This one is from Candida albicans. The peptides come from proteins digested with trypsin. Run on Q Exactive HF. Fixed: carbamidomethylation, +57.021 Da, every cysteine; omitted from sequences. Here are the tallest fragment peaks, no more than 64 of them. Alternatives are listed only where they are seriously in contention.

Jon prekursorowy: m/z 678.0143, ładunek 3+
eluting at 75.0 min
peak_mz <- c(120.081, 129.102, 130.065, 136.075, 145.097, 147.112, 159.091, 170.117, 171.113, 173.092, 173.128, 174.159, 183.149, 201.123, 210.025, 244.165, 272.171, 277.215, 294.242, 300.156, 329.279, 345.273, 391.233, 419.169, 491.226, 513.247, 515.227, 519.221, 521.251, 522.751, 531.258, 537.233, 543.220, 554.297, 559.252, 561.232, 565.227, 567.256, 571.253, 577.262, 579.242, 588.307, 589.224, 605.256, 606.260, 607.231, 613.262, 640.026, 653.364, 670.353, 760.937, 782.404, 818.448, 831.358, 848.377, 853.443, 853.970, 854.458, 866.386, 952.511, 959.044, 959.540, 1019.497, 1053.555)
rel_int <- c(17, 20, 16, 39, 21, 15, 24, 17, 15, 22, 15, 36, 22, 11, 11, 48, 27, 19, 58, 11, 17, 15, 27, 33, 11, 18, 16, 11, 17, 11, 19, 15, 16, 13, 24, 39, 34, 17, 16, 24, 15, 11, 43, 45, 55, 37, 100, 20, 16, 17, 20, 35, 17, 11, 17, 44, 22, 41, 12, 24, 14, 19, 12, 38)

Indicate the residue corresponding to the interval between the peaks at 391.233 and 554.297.
Peak-to-peak difference 163.064; matches tyrosine (Y), residue mass 163.063.

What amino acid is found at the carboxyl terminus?
Lysine (K).

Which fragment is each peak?
120.081 F immonium | 129.102 y1-H2O | 136.075 Y immonium | 145.097 a2 | 147.112 y1 | 173.092 b2 | 244.165 y2 | 300.156 VAE internal | 391.233 y3 | 554.297 y4 | 653.364 y5 | 782.404 y6 | 848.377 b8-H2O | 853.443 y7 | 866.386 b8 | 952.511 y8 | 1053.555 y9

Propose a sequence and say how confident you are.
TASNIDYTITVAEVYFPK
Estimated confidence: almost certain

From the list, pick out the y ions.
y1, y2, y3, y4, y5, y6, y7, y8 and y9.

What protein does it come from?
Msb2p (MSB2, A0A1D8PGF8), residues 1201 to 1218.